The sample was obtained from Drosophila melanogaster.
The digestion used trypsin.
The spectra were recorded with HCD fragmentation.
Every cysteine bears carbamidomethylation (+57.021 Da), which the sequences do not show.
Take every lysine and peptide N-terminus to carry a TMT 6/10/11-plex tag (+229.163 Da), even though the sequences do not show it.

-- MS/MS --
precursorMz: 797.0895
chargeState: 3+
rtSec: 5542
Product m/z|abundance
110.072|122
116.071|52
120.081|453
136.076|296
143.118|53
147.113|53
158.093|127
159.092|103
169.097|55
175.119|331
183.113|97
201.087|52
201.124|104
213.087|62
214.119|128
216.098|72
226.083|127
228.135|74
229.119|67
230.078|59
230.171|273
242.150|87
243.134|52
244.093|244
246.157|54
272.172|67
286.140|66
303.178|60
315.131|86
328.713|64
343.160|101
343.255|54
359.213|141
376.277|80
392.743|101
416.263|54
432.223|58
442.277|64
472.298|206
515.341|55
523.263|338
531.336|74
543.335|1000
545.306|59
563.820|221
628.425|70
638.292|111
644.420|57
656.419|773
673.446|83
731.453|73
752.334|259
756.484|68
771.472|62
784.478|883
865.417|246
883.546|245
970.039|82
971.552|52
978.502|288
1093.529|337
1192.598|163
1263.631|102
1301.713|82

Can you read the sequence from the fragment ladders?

The precursor appears at m/z 797.0895 with charge 3+; its neutral mass is 2388.247 Da.

From the C-terminus, the y series, with water plus one proton (19.018) as its origin:
y1 175.119: +156.101 = R
y2 246.157: +71.038 = A
y4 523.263: +277.106 = possibly N + Y (order not shown)
y5 638.292: +115.029 = D
y6 752.334: +114.042 = N
y7 865.417: +113.083 = L/I
y8 978.502: +113.085 = L/I
y9 1093.529: +115.027 = D
y10 1192.598: +99.069 = V
y11 1263.631: +71.033 = A
The gap from the last y ion to the whole peptide (MH+) is 1125.62, which corresponds to an unresolved gap

From a start of one proton (1.007), the b ions read from the N-terminal end:
b1 359.213: +358.206 = E with the terminal +229.16
b2 472.298: +113.085 = L/I
b3 543.335: +71.037 = A
b4 656.419: +113.084 = L/I
b5 784.478: +128.059 = Q
b6 883.546: +99.068 = V

The complement of y 1263.631 lies 243.08 from b 883.546: possibly D + Q, or E + N, or G + W (order not shown)

The steps fix ELALQV[243.08 Da]AVDLLND[277.106 Da]AR, where a mass stands for residues that they leave open. Any L could be I.

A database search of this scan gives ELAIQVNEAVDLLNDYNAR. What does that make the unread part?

NE accounts for the 243.08 gap (calc. 243.086).
YN accounts for the 277.106 gap (calc. 277.106).
The peptide's calculated mass is 2388.249 Da.

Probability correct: 0.99
Fragment assignments:
- 543.335: b3
- 784.478: b5
- 656.419: b4
- 523.263: y4
- 1093.529: y9
- 175.119: y1
- 136.076: imm. Y
- 978.502: y8
- 230.171: whole tag
- 752.334: y6
- 865.417: y7
- 883.546: b6
- 244.093: internal NE
- 472.298: b2
- 1192.598: y10
- 359.213: b1
- 214.119: internal VN
- 158.093: y1-NH3
- 226.083: internal NE-H2O
- 638.292: y5
- 201.124: internal DL-CO
- 1263.631: y11
- 343.160: internal VNE
- 242.150: internal IQ
- 315.131: internal NEA
- 228.135: internal QV
- 216.098: internal NE-CO
- 628.425: a4
- 756.484: a5
- 229.119: internal DL
- 286.140: internal AVD
- 230.078: internal ND
- 515.341: a3
- 246.157: y2
- 201.087: internal EA